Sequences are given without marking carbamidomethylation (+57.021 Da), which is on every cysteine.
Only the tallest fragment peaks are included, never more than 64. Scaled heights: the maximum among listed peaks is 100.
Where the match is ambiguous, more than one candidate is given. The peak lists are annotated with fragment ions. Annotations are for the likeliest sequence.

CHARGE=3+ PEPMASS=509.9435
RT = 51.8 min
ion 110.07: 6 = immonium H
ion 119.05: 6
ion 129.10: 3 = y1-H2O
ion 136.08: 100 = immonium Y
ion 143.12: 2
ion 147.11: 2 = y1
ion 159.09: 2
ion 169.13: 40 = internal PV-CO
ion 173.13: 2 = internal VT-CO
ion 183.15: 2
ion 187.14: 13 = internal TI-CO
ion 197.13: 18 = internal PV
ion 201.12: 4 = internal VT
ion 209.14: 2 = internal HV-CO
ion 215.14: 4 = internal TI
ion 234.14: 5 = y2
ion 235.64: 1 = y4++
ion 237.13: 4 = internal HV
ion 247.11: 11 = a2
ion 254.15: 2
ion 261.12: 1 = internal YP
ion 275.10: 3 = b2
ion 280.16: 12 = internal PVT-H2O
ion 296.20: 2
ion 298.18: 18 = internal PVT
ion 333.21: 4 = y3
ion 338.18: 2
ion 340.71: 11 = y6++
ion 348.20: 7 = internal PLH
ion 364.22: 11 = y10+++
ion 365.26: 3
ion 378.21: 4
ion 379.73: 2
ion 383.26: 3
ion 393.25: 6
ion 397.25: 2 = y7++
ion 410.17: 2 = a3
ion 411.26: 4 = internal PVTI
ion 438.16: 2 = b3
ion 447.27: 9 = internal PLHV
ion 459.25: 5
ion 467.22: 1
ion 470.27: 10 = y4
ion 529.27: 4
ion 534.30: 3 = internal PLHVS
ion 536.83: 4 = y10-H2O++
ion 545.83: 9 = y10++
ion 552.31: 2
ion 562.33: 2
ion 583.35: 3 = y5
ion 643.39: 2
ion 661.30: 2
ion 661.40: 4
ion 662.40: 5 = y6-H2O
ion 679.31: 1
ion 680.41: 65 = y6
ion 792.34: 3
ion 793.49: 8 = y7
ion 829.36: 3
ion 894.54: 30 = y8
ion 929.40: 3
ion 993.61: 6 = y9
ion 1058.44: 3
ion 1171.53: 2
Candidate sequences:
1. [-17.0265]-QYYPVTIPLHVSK (99%)
Mods: cyclisation to pyroglutamate on the N-terminus; Formula: C74H110N16O19; Calculated monoisotopic mass: 1526.8133 Da; Precursor mass error: -3.0 ppm; Bond coverage: 11 of 12; Order taken from the database: Q1-Y2

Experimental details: The sample was taken from Homo sapiens. The proteins were cleaved with trypsin. The fragmentation method was HCD.